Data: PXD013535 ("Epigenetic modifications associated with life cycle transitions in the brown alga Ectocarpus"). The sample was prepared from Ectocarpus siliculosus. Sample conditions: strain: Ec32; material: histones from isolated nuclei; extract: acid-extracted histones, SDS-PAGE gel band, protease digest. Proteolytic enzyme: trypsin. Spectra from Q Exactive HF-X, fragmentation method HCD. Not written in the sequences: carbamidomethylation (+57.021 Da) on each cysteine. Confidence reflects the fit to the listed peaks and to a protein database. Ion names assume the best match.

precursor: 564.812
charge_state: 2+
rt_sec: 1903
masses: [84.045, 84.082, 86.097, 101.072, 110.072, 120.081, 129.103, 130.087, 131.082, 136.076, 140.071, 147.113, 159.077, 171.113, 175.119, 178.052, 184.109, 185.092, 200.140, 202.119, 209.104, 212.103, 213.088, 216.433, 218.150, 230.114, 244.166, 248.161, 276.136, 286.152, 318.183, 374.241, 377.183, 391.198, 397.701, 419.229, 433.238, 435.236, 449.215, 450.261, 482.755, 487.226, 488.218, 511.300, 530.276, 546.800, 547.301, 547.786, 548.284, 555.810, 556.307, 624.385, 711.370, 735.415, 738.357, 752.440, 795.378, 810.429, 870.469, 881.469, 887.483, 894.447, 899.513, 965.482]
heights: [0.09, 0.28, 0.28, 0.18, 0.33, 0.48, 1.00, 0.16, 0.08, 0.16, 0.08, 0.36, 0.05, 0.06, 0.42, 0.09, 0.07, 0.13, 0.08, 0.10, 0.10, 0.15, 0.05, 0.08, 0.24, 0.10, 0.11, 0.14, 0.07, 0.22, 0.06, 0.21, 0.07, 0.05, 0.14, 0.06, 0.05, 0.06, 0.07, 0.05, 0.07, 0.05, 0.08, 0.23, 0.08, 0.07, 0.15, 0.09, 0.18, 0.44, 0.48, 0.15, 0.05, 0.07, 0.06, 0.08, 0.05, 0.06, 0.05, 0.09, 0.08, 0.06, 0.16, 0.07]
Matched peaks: 84.045: Imm-Q-NH3, 84.082: Imm-K-NH3, 86.097: Imm-L/I, 101.072: a1+, 110.072: Imm-H, 120.081: Imm-F, 129.103: y1-H2O+, 130.087: y1-NH3+, 147.113: y1+, 171.113: int. VA, 200.140: y2-H2O+, 202.119: a2+, 212.103: b2-H2O+, 213.088: b2-NH3+, 218.150: y2+, 230.114: b2+, 276.136: int. FQ, 374.241: y4+, 377.183: b3+, 397.701: b7-H2O++, 450.261: y8++, 482.755: b9-H2O++, 487.226: b4-H2O+, 488.218: b4-NH3+, 511.300: y5+, 555.810: precursor-H2O++, 556.307: precursor-H2O++ 13C, 624.385: y6+, 735.415: y7-NH3+, 738.357: b6-NH3+, 752.440: y7+, 795.378: b7-NH3+, 894.447: b8-NH3+, 899.513: y8+, 965.482: b9-NH3+
Proposed peptides:
- QTFQLHGVAK - 0.99
Mods: none; Theoretical neutral mass: 1127.6087 Da; Matched intensity: 68%; Bonds covered: 7 of 9; Precursor neutral mass: 1127.609 Da